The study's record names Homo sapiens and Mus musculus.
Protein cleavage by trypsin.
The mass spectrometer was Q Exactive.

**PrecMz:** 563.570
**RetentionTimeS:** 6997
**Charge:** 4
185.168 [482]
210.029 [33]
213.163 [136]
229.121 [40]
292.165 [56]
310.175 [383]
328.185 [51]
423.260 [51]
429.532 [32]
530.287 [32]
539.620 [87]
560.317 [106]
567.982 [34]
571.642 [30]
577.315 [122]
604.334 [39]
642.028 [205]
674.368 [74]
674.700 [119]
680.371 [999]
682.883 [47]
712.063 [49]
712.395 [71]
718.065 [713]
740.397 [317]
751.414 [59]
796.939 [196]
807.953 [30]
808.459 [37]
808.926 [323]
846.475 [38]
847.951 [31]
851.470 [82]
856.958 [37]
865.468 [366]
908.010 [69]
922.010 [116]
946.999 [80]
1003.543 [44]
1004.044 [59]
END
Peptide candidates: {"VLDLVLRSPARDQLDHIYK": "90%"}
PTMs: none; Cleavages seen: 7 of 18; Measured neutral mass: 2250.251 Da; Stretches of unproven order: V5-D15, Y18-K19
Peak assignments: 310.175: y2; 423.260: y3; 560.317: y4; 604.334: y15(3+); 642.028: y16(3+); 680.371: y17(3+); 718.065: y18(3+); 328.185: b3; 846.475: b15(2+); 292.165: y2-18; 847.951: y14-17(2+)